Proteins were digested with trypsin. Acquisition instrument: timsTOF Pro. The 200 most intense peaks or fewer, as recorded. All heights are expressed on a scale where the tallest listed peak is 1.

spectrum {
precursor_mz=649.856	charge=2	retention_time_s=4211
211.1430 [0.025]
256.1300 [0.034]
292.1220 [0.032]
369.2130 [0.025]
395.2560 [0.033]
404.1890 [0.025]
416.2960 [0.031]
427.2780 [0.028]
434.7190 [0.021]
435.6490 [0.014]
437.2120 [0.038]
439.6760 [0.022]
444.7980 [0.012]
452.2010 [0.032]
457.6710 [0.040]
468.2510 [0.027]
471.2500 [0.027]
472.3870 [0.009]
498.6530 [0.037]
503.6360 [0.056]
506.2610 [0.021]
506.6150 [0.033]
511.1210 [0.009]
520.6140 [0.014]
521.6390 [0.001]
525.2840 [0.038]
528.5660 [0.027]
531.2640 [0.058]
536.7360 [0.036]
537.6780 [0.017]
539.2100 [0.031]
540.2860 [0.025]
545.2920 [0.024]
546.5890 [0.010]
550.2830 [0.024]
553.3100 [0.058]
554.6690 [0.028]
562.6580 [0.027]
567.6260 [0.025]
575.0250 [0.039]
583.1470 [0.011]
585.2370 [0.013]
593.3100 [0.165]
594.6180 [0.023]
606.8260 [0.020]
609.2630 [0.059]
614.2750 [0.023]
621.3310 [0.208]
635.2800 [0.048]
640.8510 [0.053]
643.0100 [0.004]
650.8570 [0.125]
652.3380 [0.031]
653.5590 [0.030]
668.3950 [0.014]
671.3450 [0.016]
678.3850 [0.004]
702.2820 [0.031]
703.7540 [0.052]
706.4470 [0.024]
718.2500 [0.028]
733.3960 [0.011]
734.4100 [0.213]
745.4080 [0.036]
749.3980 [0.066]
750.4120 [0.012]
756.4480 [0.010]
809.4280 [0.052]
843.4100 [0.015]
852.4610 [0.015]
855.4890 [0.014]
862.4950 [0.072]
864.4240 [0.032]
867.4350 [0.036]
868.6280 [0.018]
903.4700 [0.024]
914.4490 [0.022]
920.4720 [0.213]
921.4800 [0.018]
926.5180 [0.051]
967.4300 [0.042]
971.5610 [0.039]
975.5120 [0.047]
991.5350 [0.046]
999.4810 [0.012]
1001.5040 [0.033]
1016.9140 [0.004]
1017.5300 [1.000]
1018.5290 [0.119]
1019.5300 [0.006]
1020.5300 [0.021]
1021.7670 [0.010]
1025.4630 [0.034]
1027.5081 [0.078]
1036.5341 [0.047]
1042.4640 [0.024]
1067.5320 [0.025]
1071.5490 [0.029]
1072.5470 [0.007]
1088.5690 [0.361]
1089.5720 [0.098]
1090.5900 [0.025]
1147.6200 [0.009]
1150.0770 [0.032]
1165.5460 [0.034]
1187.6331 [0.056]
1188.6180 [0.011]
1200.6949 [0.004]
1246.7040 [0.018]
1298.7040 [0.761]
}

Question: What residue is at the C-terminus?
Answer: Residue: arginine (R).

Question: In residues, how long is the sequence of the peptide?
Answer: Number of residues: 12.

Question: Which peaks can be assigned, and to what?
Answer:
b2	211.1430
y3	437.2120
y11++	593.3100
y5	621.3310
prec-H2O++	640.8510
b7	678.3850
y6	734.4100
b9	862.4950
y8	920.4720
y8 13C	921.4800
y9	1017.5300
y9 13C	1018.5290
y9 13C2	1019.5300
y10-NH3	1071.5490
y10-NH3 13C	1072.5470
y10	1088.5690
y10 13C	1089.5720
prec	1298.7040

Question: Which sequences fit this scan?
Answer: LPAPGEIAIFDR
Conf.: 0.99
Alternatives: none found

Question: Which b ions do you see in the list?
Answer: b2, b7 and b9.

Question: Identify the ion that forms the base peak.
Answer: You are looking at y9 at m/z 1017.5300, which corresponds to the last 9 residues (PGEIAIFDR), charge 1+.

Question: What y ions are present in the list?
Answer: y3, y5, y6, y8, y9, y10 and y11.